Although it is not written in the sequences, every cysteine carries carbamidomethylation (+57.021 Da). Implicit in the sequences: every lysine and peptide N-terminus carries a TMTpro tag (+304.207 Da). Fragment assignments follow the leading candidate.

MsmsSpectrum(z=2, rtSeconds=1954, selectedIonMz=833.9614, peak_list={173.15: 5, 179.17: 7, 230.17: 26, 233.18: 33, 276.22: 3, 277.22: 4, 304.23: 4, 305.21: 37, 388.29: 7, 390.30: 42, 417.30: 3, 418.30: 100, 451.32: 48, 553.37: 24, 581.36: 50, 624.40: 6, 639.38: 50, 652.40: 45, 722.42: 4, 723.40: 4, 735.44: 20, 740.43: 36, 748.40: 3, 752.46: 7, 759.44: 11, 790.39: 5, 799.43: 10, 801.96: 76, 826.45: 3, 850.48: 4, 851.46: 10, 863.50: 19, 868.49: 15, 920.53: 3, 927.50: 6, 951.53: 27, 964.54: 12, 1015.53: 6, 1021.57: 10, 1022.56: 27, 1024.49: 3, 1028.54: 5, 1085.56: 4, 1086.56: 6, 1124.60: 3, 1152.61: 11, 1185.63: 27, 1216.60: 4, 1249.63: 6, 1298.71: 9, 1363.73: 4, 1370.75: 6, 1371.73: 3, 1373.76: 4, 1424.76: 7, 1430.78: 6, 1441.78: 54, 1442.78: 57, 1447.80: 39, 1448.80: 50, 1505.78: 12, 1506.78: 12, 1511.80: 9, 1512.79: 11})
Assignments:
305.21	cleaved tag
390.30	a1
418.30	b1
451.32	y1
553.37	a2
581.36	b2
624.40	a3
639.38	y3
652.40	b3
722.42	y4-H2O
723.40	y4-NH3
735.44	b4-CH4SO
740.43	y4
799.43	b4
801.96	precursor-CH4SO++
850.48	y5-H2O
851.46	y5-NH3
863.50	b5-CH4SO
868.49	y5
927.50	b5
951.53	y6-CH4SO
964.54	b6-CH4SO
1015.53	y6
1021.57	b7-CH4SO
1022.56	y7-CH4SO
1028.54	b6
1085.56	b7
1086.56	y7
1152.61	b8-CH4SO
1185.63	y8-CH4SO
1216.60	b8
1249.63	y8
First choice: LYAM(+15.99)QTGMK (confidence 0.99)
PTMs: oxidation on M4
Bonds covered: 8 of 8
Protein: Vacuolar protein sorting-associated protein VTA1 homolog (VTA1, Q9NP79)
Measured neutral mass: 1665.908 Da
Order not shown by the fragments: none

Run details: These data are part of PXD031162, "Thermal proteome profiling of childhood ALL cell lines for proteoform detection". Species of origin: Homo sapiens. Cells heated 3 min at 8 temperatures (41–63 °C), freeze-thaw lysis, soluble fraction digested with Lys-C/trypsin, TMTpro 16-plex labeled (two cell lines per set), HiRIEF fractionation (pI 3-10), nanoLC C18 on Q Exactive HF, DDA top5 HCD. The sample: material: cells; health: childhood B cell precursor acute lymphoblastic leukemia; extract: soluble protein after heat treatment; fraction: 56. The sample was digested using trypsin. Fragmentation: HCD; instrument: Q Exactive HF.